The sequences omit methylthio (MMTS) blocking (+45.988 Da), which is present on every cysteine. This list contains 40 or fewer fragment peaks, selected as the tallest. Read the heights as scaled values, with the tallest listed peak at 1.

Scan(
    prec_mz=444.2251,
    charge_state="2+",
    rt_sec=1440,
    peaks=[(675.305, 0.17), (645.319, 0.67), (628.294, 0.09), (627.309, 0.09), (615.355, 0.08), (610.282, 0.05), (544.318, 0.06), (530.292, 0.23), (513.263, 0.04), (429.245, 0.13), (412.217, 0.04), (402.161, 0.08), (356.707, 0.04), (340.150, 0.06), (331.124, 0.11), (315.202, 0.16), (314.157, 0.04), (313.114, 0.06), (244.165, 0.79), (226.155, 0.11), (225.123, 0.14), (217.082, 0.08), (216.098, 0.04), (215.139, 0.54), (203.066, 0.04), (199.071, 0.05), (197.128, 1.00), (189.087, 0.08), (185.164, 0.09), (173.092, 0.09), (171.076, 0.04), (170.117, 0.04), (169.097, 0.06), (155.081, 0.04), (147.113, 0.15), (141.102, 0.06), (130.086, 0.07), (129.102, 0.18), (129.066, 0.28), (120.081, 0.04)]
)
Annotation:
147.11,y1
244.17,y2
315.20,y3
429.25,y4
530.29,y5
645.32,y6
129.10,y1-H2O
130.09,y1-NH3
226.16,y2-H2O
412.22,y4-NH3
513.26,y5-NH3
627.31,y6-H2O
628.29,y6-NH3
314.16,y6-H2O(2+)
225.12,b2-H2O
340.15,b3-H2O
215.14,a2
141.10,internal AP-CO
169.10,internal AP
189.09,internal DT-CO
199.07,internal DT-H2O
216.10,internal TN
217.08,internal DT
313.11,internal DTN-H2O
331.12,internal DTN
402.16,internal DTNA
Proposed peptides:
1. EIDTNAPK, 0.99
Error: -4.5 ppm; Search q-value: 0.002; Protein: RNA helicase (AXG93_1467s1250, A0A176WLM4); Location: 543-550; Species: Marchantia polymorpha; Measured neutral mass: 886.436 Da

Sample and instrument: The sample comes from Marchantia polymorpha. Peptides were produced with trypsin as the protease. Acquisition details: instrument Orbitrap Exploris 480, fragmentation HCD.